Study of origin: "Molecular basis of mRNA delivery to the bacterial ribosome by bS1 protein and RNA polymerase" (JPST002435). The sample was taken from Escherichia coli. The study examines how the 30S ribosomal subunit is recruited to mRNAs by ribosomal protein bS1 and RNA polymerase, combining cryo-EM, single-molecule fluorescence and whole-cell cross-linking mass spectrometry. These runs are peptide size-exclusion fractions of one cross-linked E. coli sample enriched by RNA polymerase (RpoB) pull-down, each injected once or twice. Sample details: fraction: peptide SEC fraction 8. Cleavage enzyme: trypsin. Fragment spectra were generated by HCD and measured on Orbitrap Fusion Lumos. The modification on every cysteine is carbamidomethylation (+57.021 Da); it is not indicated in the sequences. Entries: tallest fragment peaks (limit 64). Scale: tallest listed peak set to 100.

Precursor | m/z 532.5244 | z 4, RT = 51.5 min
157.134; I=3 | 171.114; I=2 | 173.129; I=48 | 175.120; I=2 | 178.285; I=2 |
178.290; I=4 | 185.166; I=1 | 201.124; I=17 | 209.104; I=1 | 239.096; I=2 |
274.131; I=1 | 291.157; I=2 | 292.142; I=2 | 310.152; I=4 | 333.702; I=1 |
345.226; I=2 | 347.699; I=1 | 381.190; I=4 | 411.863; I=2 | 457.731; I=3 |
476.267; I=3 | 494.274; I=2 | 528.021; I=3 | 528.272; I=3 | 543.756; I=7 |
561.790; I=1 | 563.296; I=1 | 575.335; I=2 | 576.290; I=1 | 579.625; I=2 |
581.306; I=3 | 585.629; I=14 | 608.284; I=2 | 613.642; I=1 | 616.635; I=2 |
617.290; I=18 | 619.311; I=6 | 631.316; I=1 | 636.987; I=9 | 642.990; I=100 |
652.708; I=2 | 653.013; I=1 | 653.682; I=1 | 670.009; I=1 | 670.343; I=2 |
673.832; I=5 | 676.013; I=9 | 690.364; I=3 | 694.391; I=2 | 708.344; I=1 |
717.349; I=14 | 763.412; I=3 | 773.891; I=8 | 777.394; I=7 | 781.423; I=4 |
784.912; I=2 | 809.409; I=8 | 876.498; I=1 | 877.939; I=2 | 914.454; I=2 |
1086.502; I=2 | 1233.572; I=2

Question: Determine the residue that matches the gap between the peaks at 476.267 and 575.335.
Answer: Gap of 99.068 observed, consistent with residue mass 99.068 for valine (V).

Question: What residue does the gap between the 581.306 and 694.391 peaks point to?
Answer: That is a gap of 113.085, so it matches leucine or isoleucine (L/I) (residue mass 113.084).

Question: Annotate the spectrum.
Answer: 171.114 -> internal VA, 173.129 -> a2, 175.120 -> y1, 201.124 -> b2, 209.104 -> internal HA, 291.157 -> b6++, 292.142 -> internal ATH-H2O, 310.152 -> internal ATH, 345.226 -> y3, 347.699 -> b7++, 381.190 -> internal ATHA, 411.863 -> y11+++, 457.731 -> y8++, 476.267 -> y4, 528.021 -> prec-H2O++++, 528.272 -> prec-NH3++++, 543.756 -> y10++, 563.296 -> b6-H2O, 575.335 -> y5, 581.306 -> b6, 585.629 -> y16+++, 608.284 -> y11-H2O++, 617.290 -> y11++, 619.311 -> y17+++, 642.990 -> y18+++, 673.832 -> y12++, 676.013 -> y19+++, 690.364 -> y6, 694.391 -> b7, 708.344 -> y13-H2O++, 717.349 -> y13++, 763.412 -> b8-H2O, 773.891 -> y14++, 777.394 -> y7, 781.423 -> b8, 809.409 -> y15++, 876.498 -> b9-H2O, 877.939 -> y16++, 914.454 -> y8, 1086.502 -> y10, 1233.572 -> y11

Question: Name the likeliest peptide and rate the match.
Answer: TVATHALSIFGDHSDVMAVR
Conf.: 99%

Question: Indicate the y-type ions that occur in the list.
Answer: y1, y3, y4, y5, y6, y7, y8, y10, y11, y12, y13, y14, y15, y16, y17, y18 and y19.